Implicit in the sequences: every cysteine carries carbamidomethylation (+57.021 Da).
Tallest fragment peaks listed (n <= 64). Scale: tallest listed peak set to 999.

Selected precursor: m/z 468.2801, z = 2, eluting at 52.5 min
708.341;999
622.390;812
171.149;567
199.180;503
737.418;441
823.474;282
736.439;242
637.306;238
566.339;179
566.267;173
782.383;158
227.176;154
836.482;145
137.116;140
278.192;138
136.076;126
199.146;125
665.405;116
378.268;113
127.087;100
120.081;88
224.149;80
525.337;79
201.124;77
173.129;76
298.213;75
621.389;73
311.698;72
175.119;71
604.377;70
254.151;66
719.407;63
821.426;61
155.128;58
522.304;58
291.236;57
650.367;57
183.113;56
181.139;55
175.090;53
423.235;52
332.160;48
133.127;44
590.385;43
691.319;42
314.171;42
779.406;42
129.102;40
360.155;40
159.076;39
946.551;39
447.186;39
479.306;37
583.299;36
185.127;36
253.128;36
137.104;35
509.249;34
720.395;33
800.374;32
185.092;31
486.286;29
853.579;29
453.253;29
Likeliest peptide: VVDPFSK[Label:13C(6)15N(2)]K[Label:13C(6)15N(2)] (confident)
Modifications: a heavy SILAC label on K7 and a heavy SILAC label on K8; Molecular formula: C31[13C]12H70N6[15N]4O12; Calculated mass: 934.5459 Da
Labelled peaks: [(120.081, "immonium F"), (137.116, "y(1)-H2O"), (155.128, "y(1)"), (171.149, "a(2)"), (199.146, "b(2)"), (291.236, "y(2)"), (311.698, "y(5)++"), (314.171, "b(3)"), (332.160, "int PFS"), (360.155, "int DPF"), (378.268, "y(3)"), (447.186, "int DPFS"), (525.337, "y(4)"), (604.377, "y(5)-H2O"), (622.390, "y(5)"), (719.407, "y(6)-H2O"), (720.395, "y(6)-NH3"), (737.418, "y(6)"), (836.482, "y(7)")]

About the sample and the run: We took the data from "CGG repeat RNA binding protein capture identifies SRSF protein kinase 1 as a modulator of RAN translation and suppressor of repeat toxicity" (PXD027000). The sample was sourced from Homo sapiens. Triplex SILAC HEK293T, PP7-tagged RNA baits captured with PCP-3xFLAG on M2 FLAG beads; on-bead DTT reduction and trypsin digestion; 50 cm PepMap C18 nano-LC, 180 min gradient; Orbitrap Fusion. Experimental condition: strain: HEK293T; material: cells; extract: FLAG pull-down of PP7-tagged RNA. The sample was digested using trypsin. Tandem mass spectra were obtained on Orbitrap Fusion by means of HCD fragmentation.